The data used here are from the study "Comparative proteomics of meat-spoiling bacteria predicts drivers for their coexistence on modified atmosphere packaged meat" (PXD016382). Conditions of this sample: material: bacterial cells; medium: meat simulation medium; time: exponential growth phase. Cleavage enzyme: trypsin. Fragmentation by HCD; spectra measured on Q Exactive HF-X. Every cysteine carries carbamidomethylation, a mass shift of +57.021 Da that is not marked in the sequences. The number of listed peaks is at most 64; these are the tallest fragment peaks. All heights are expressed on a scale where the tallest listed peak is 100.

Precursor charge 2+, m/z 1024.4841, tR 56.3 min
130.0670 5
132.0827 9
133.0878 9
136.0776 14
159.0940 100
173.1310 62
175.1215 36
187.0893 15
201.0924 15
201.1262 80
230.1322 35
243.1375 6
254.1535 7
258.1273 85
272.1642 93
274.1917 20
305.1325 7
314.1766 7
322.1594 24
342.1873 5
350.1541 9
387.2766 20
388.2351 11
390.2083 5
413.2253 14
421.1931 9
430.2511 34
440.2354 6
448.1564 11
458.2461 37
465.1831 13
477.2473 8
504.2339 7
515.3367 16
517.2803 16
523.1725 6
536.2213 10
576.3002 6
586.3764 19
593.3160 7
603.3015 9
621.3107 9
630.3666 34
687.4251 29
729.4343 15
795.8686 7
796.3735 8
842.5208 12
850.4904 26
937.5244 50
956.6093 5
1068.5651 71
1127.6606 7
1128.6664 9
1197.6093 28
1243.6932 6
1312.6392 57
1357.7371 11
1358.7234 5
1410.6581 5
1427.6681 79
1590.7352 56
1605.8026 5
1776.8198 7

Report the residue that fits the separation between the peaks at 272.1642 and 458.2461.
gap=186.0819; residue=tryptophan (W); residue mass=186.0793

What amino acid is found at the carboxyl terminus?
It is arginine (R).

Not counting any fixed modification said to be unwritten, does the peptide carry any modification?
Yes, it has deamidation on N7.

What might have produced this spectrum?
1. TVAWYDN[+0.9840]EMSYTAQLVR (prob. 99%)

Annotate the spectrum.
175.1215: y1+
274.1917: y2+
387.2766: y3+
515.3367: y4+
586.3764: y5+
687.4251: y6+
850.4904: y7+
937.5244: y8+
1068.5651: y9+
1197.6093: y10+
1312.6392: y11+
1427.6681: y12+
1590.7352: y13+
795.8686: y13++
1776.8198: y14+
201.1262: b2+
272.1642: b3+
458.2461: b4+
621.3107: b5+
254.1535: b3-H2O+
440.2354: b4-H2O+
603.3015: b5-H2O+
173.1310: a2+
430.2511: a4+
593.3160: a5+
230.1322: internal AW-CO
258.1273: internal AW
322.1594: internal WY-CO
350.1541: internal WY
421.1931: internal AWY
465.1831: internal WYD
523.1725: internal YDN[+0.9840]E
536.2213: internal AWYD
136.0776: immonium Y
159.0940: immonium W
796.3735: y13++ isotope

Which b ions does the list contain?
b2, b3, b4 and b5.